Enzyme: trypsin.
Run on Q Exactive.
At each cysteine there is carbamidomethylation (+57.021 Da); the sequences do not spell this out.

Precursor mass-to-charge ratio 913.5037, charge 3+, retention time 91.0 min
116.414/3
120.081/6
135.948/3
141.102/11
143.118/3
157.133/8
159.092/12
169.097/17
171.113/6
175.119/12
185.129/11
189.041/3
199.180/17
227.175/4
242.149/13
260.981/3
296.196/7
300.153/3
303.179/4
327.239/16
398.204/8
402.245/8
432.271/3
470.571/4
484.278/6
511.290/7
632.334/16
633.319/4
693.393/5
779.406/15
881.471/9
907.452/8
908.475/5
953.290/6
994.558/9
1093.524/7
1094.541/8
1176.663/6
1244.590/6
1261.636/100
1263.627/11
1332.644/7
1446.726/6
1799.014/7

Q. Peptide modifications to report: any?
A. Nope.

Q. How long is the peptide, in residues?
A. Residue count: 26.

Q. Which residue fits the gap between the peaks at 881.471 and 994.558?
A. The gap amounts to 113.087; the matching residue is leucine or isoleucine (L/I) at residue mass 113.084.

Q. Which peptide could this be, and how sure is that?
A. ALGLEPGSGVLLSVLAPAWQFTEVQR - confident, 99%

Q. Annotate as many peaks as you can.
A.
120.081,imm F
141.102,int. AP-CO
143.118,int. LG-CO
157.133,a2
159.092,imm W
169.097,int. AP
171.113,int. LG
175.119,y1
185.129,b2
199.180,int. LL-CO
227.175,int. LL
242.149,b3
300.153,int. GLE
303.179,y2
398.204,int. PGSGV
402.245,y3
484.278,b5
511.290,int. PGSGVL
632.334,y5
779.406,y6
881.471,b10
907.452,y7
994.558,b11
1093.524,y8
1176.663,b13-H2O
1244.590,y10-NH3
1261.636,y10
1332.644,y11